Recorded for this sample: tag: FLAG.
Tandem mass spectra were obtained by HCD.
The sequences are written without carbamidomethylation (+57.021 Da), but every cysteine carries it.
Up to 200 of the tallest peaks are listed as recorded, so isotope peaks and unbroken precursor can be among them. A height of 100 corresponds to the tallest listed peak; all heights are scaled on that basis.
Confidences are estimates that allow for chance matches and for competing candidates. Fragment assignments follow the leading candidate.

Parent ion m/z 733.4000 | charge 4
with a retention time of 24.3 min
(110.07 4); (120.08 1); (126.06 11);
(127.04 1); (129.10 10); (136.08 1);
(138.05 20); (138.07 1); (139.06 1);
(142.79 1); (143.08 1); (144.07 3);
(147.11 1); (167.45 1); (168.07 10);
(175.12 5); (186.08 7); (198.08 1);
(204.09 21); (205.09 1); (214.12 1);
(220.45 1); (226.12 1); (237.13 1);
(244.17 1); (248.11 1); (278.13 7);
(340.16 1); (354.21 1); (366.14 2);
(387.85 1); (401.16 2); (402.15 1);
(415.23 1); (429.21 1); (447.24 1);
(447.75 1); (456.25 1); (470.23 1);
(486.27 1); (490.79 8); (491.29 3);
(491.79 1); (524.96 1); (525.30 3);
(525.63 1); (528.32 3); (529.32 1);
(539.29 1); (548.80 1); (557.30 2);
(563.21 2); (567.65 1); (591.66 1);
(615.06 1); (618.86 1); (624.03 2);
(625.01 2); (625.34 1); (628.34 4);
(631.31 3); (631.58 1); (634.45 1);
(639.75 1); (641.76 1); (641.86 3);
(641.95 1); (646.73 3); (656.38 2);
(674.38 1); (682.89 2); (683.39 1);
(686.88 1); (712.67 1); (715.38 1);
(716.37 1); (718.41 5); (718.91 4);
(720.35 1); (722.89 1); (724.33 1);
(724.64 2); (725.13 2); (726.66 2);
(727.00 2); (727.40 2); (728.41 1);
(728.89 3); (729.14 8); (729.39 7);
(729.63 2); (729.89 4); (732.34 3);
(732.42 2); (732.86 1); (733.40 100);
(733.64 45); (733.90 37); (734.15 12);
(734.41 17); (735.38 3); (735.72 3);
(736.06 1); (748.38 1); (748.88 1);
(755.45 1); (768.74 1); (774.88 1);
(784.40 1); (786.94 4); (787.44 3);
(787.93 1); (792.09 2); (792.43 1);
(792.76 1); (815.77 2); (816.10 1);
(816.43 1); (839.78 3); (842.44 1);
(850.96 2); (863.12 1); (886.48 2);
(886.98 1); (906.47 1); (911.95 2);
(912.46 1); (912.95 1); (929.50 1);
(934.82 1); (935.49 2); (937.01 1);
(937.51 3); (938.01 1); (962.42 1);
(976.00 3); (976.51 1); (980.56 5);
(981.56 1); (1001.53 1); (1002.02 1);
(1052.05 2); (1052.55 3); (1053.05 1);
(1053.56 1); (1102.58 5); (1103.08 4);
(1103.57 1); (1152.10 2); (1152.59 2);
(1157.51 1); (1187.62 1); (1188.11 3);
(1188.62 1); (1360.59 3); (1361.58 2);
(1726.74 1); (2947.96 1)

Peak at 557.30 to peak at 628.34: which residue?
It works out to 71.04, which fits alanine (A) (residue mass 71.04).

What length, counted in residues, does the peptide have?
29 amino acid residues.

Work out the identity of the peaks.
ion	m/z
y1+	175.12
y4+	528.32
y5+	656.38
y6+	755.45
y8+	980.56
y8++	490.79
y11++	618.86
y12++	682.89
y13++	718.41
y14++	786.94
y14+++	524.96
y15++	850.96
y15+++	567.65
y16++	886.48
y17++	937.01
y17+++	625.01
y18++	1001.53
y19++	1052.05
y20++	1102.58
y20+++	735.38
y21++	1152.10
y22++	1187.62
y22+++	792.09
y23+++	815.77
y25+++	863.12
y28+++	934.82
b5+	415.23
b6+	486.27
b7+	557.30
b8+	628.34
b9+	727.40
b11+	929.50
b16++	748.38
b20++	911.95
b21++	976.00
y12-NH3++	674.38
y15-NH3++	842.44
b7-H2O+	539.29
b11-H2O++	456.25
b17-H2O++	774.88
precursor-H2O++++	728.89
precursor-NH3++++	729.14
internal-AAA	214.12
internal-KPQ	354.21
Imm-H	110.07
y8++ isotope	491.29
y8++ 2nd isotope	491.79
y4+ isotope	529.32
y17+++ isotope	625.34
y12++ isotope	683.39
y13++ isotope	718.91
precursor-NH3++++ isotope	729.39
precursor-NH3++++ 2nd isotope	729.63
y20+++ isotope	735.72
y20+++ 2nd isotope	736.06
b16++ isotope	748.88
y14++ isotope	787.44
y23+++ isotope	816.10
y23+++ 2nd isotope	816.43
y16++ isotope	886.98
b21++ isotope	976.51
y8+ isotope	981.56
y18++ isotope	1002.02
y19++ isotope	1052.55
y19++ 2nd isotope	1053.05
y19++ 3rd isotope	1053.56
y20++ isotope	1103.08
y22++ isotope	1188.11
y22++ 2nd isotope	1188.62

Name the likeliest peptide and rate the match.
KSGAAAAAVTTETAQHAQGAKPQVQPQKR, firm